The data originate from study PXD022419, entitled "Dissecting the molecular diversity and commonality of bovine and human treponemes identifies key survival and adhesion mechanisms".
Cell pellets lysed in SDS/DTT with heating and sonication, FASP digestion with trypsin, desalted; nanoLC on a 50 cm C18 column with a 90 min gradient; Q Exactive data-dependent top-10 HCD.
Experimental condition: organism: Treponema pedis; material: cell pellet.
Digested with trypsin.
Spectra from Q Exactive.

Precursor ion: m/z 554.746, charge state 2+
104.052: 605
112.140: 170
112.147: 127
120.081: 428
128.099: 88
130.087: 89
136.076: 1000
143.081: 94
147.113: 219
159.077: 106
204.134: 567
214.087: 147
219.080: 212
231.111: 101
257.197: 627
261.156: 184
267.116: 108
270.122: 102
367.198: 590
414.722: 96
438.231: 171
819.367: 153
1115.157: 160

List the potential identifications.
ASMYM[Oxidation]AAYGK (0.98)

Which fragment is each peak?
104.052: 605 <Imm-M>
112.140: 170 <?>
112.147: 127 <?>
120.081: 428 <?>
128.099: 88 <?>
130.087: 89 <y1-NH3>
136.076: 1000 <Imm-Y>
143.081: 94 <AA internal>
147.113: 219 <y1>
159.077: 106 <b2>
204.134: 567 <y2>
214.087: 147 <?>
219.080: 212 <SM internal>
231.111: 101 <?>
257.197: 627 <?>
261.156: 184 <?>
267.116: 108 <?>
270.122: 102 <?>
367.198: 590 <y3>
414.722: 96 <?>
438.231: 171 <y4>
819.367: 153 <y7>
1115.157: 160 <?>

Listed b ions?
b2.

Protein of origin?
Glycine dehydrogenase subunit 1 (gcvP1, S5ZVJ8, Treponema pedis), residues 329 to 338.

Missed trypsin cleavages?
No.

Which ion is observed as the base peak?
For m/z 136.076, the assignment is Imm-Y: the immonium ion of tyrosine.